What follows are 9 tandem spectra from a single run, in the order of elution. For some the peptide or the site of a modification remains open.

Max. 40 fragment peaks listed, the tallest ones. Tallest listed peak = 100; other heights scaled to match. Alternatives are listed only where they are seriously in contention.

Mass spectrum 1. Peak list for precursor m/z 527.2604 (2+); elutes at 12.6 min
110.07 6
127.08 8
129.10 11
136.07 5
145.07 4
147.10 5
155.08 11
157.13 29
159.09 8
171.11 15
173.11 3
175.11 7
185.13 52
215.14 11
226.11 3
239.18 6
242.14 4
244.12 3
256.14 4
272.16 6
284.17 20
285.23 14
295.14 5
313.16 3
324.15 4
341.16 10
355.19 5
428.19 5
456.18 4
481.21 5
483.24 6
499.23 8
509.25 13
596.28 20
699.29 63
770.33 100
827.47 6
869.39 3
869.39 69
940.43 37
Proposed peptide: IAVACSGGGYR, 99%
Precursor mass error: -1.0 ppm
Backbone bonds with an ion: 6 of 10
Peaks accounted for: 509.25 = y5, 596.28 = y6, 699.29 = y7, 770.33 = y8, 869.39 = y9, 940.43 = y10, 185.13 = b2, 157.13 = a2, 136.07 = imm. Y

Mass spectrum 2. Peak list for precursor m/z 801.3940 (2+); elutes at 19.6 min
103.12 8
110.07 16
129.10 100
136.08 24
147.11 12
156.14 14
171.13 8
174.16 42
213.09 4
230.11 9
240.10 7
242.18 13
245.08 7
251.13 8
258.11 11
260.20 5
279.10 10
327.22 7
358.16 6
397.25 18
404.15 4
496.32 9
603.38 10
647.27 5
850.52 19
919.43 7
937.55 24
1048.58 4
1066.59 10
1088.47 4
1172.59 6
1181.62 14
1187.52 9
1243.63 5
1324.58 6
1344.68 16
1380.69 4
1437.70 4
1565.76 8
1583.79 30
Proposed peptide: QEYDESGPSIVHLK, 99%
Precursor mass error: +0.1 ppm
Backbone bonds with an ion: 8 of 13
Peaks accounted for: 260.20 = y2, 397.25 = y3, 496.32 = y4, 850.52 = y8, 937.55 = y9, 1066.59 = y10, 1181.62 = y11, 1344.68 = y12, 258.11 = b2, 129.10 = y1-H2O, 1048.58 = y10-H2O, 240.10 = b2-H2O, 404.15 = b3-NH3, 1088.47 = b10-H2O, 1187.52 = b11-H2O, 1324.58 = b12-H2O, 230.11 = a2, 110.07 = imm. H, 136.08 = imm. Y

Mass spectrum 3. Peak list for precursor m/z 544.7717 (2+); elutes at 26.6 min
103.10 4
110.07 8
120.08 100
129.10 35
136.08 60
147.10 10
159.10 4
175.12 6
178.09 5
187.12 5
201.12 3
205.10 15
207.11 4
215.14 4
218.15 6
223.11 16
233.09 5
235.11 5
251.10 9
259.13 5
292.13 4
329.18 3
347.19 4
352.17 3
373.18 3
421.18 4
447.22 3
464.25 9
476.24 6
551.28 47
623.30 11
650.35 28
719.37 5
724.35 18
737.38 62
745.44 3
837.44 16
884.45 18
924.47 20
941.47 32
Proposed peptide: FGFSVSSTTR, 99%
Precursor mass error: -0.9 ppm
Backbone bonds with an ion: 7 of 9
Peaks accounted for: 175.12 = y1, 464.25 = y4, 551.28 = y5, 650.35 = y6, 737.38 = y7, 884.45 = y8, 941.47 = y9, 205.10 = b2, 352.17 = b3, 447.22 = y4-NH3, 719.37 = y7-H2O, 421.18 = b4-H2O, 207.11 = int(FS-CO), 235.11 = int(FS), 292.13 = int(GFS), 120.08 = imm. F

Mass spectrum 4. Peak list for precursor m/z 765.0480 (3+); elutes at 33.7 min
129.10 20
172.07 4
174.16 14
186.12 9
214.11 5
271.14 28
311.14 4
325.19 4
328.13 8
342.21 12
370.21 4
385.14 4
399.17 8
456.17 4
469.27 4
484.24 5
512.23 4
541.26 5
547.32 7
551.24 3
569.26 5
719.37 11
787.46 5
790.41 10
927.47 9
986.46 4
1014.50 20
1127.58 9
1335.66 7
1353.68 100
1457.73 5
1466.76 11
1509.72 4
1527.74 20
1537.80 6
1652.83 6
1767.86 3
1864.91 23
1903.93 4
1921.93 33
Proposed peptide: VGNVGADDVLPEVSHAGDIATTR, 60%
Peaks accounted for: 1127.58 = y11, 1353.68 = y13, 1466.76 = y14, 271.14 = b3, 370.21 = b4, 129.10 = a2, 342.21 = a4

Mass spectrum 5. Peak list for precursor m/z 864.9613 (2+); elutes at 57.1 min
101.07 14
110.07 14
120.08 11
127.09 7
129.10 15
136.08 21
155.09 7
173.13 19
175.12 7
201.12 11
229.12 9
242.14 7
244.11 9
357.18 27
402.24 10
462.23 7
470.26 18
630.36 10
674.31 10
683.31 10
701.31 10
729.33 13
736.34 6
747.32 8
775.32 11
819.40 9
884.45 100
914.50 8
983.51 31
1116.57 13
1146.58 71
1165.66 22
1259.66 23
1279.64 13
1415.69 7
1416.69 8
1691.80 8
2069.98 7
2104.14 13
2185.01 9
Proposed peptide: LDQLIYVPLPDETGR, 99%
Precursor mass error: -0.8 ppm
Backbone bonds with an ion: 9 of 14
Peaks accounted for: 175.12 = y1, 462.23 = y4, 674.31 = y6, 884.45 = y8, 983.51 = y9, 1146.58 = y10, 1259.66 = y11, 229.12 = b2, 357.18 = b3, 470.26 = b4, 201.12 = a2, 101.07 = imm. Q, 136.08 = imm. Y

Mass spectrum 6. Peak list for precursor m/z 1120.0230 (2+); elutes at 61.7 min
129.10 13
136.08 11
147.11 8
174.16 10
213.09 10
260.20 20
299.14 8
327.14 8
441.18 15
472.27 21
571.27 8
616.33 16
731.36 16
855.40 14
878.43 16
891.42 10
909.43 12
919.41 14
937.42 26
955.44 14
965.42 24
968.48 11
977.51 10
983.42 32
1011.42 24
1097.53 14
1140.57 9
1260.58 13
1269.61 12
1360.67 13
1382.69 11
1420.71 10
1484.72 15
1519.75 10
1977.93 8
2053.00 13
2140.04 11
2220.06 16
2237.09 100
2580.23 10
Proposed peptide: YYNVTNPFDFM[Oxidation]ENISLAGK, 60%
Peaks accounted for: 147.11 = y1, 1484.72 = y13, 327.14 = b2, 441.18 = b3, 129.10 = y1-H2O, 1420.71 = y13-CH4SO, 891.42 = y16-NH3²⁺, 299.14 = a2, 136.08 = imm. Y

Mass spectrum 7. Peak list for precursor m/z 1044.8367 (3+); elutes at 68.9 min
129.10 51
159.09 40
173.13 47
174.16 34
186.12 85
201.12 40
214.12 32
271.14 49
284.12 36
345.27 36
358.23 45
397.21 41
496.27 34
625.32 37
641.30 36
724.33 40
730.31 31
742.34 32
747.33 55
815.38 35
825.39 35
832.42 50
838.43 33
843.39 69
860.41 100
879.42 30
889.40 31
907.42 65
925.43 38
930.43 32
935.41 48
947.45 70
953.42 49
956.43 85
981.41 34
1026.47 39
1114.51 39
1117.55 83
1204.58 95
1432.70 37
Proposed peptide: IFENENIPIDWETVDISGLDNTENVQK, 90%
Precursor mass error: -1.7 ppm
Backbone bonds with an ion: 7 of 26
Peaks accounted for: 832.42 = y7, 947.45 = y8, 1117.55 = y10, 1204.58 = y11, 1432.70 = y13, 747.33 = b6, 860.41 = b7, 815.38 = y7-NH3, 930.43 = y8-NH3, 730.31 = b6-NH3, 843.39 = b7-NH3, 641.30 = int(PIDWE), 742.34 = int(PIDWET), 159.09 = imm. W

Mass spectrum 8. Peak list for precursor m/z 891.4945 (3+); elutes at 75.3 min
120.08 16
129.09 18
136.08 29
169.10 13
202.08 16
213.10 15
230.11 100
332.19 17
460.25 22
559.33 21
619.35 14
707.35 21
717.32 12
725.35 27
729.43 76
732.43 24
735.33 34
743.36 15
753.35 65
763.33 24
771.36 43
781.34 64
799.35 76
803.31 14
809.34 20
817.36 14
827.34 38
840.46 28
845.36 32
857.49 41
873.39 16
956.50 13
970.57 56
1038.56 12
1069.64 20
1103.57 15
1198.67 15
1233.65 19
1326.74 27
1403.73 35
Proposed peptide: DKYVLITGAGAGSIGAEVLQGLVQGGAK, 90%
Precursor mass error: +2.7 ppm
Backbone bonds with an ion: 12 of 27
Peaks accounted for: 332.19 = y4, 460.25 = y5, 559.33 = y6, 729.43 = y8, 857.49 = y9, 970.57 = y10, 1069.64 = y11, 1198.67 = y12, 1326.74 = y14, 619.35 = b5, 732.43 = b6, 1233.65 = b13, 840.46 = y9-NH3, 230.11 = int(TGA), 136.08 = imm. Y

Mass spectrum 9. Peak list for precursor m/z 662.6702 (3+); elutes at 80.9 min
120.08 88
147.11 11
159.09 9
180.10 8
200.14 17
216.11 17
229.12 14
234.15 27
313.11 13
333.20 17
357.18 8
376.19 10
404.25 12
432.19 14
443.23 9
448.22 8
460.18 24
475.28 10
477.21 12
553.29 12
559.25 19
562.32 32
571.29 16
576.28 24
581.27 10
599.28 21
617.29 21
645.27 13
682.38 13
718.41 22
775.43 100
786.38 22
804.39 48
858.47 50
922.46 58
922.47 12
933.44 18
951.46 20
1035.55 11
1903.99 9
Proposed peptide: QSNFVIDFLM[Oxidation]GGVSAAVSK, 99%
Precursor mass error: -2.0 ppm
Backbone bonds with an ion: 11 of 18
Peaks accounted for: 147.11 = y1, 234.15 = y2, 404.25 = y4, 562.32 = y6, 718.41 = y8, 775.43 = y9, 922.46 = y10, 1035.55 = y11, 477.21 = b4, 576.28 = b5, 804.39 = b7, 951.46 = b8, 858.47 = y10-CH4SO, 313.11 = b3-NH3, 460.18 = b4-NH3, 559.25 = b5-NH3, 786.38 = b7-H2O, 933.44 = b8-H2O, 376.19 = int(IDF), 448.22 = int(SNFV), 120.08 = imm. F

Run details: The protease here was trypsin.